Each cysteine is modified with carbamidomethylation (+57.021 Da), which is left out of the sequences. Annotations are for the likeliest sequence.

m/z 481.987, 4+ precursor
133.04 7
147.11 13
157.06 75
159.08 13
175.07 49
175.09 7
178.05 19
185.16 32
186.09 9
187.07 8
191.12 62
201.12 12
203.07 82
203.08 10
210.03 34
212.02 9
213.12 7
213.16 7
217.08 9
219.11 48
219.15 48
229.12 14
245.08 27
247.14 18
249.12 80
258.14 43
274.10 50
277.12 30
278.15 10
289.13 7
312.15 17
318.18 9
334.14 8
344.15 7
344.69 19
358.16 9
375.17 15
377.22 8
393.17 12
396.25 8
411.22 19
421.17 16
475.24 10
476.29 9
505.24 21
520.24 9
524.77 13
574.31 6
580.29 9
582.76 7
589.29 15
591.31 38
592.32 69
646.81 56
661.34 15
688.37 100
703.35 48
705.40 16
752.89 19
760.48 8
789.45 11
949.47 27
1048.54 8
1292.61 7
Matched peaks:
147.11 y1
505.24 y4
661.34 y5
789.45 y6
949.47 y7
475.24 y7^2+
1048.54 y8
524.77 y8^2+
589.29 y9^2+
1292.61 y10
646.81 y10^2+
703.35 y11^2+
752.89 y12^2+
203.07 b2
274.10 b3
421.17 b4
520.24 b5
580.29 y9-H2O^2+
175.07 a2
393.17 a4
318.18 internal AFV
334.14 internal DAF
344.15 internal DEV
358.16 internal IDE
133.04 imm C(cam)
Candidate peptides:
#1 SDAFVIDEVCKRPCTK - 0.99
Modifications: only the fixed ones
Elemental formula: C81H133N23O27S2
Bond coverage: 12 of 15
Measured neutral mass: 1923.919 Da
Stretches of unproven order: S1-D2, P13-T15
Likely interfering peptide: FEPDVVMK (2+), giving b2 277.12, y2 278.15, y3 377.22, y4 476.29, y5 591.31, y6 688.37

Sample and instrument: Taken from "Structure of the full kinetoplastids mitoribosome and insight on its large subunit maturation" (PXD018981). Species in the dataset: Leishmania tarentolae and Trypanosoma cruzi cruzi. The digesting enzyme was trypsin. Mass spectrometer: Q Exactive. Fragmentation method: HCD.